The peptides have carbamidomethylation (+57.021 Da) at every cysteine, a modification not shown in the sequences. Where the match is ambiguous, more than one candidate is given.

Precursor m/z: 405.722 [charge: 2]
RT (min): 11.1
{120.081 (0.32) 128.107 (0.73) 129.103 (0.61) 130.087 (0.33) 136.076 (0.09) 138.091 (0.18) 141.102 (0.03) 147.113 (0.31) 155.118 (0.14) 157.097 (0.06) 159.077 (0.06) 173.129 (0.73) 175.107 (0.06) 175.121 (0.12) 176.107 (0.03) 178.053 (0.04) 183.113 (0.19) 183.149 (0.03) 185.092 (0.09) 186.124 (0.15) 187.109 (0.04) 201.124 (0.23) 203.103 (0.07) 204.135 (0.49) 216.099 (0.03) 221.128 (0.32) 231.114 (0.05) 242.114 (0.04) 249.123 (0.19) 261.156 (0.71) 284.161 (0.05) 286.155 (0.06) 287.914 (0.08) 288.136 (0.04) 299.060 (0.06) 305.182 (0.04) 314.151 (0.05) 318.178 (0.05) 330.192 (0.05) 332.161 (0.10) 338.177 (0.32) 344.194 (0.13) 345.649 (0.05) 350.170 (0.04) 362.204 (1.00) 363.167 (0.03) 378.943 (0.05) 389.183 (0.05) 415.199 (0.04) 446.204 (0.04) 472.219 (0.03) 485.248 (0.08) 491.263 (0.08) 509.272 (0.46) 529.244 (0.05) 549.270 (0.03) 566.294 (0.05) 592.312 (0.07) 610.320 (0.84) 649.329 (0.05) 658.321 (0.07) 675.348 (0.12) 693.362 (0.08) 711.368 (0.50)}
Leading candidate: VTTFTGGK
Chance of being right: 99%
Formula: C36H59N9O12; Calculated monoisotopic mass: 809.4283 Da; Explained intensity: 74%
Peak assignments: 120.081 (Imm-F); 129.103 (y1-H2O+); 130.087 (y1-NH3+); 147.113 (y1+); 159.077 (internal TG); 173.129 (a2+); 175.107 (internal TT-CO); 183.113 (b2-H2O+); 185.092 (internal TT-H2O); 186.124 (y2-H2O+); 187.109 (y2-NH3+); 201.124 (b2+); 203.103 (internal TT); 204.135 (y2+); 216.099 (internal TGG); 221.128 (internal TF-CO); 231.114 (internal TF-H2O); 249.123 (internal TF); 261.156 (y3+); 284.161 (b3-H2O+); 332.161 (internal TTF-H2O); 344.194 (y4-H2O+); 350.170 (internal TTF); 362.204 (y4+); 363.167 (internal FTGG); 491.263 (y5-H2O+); 509.272 (y5+); 592.312 (y6-H2O+); 610.320 (y6+); 693.362 (y7-H2O+); 711.368 (y7+)

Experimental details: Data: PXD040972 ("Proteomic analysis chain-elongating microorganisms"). The sample: organism: Clostridium kluyveri-dominated enrichment culture; material: cell pellet; medium: mineral medium. Digestion of the proteins employed trypsin. The peptide ions were fragmented by HCD; the mass spectrometer was Q Exactive.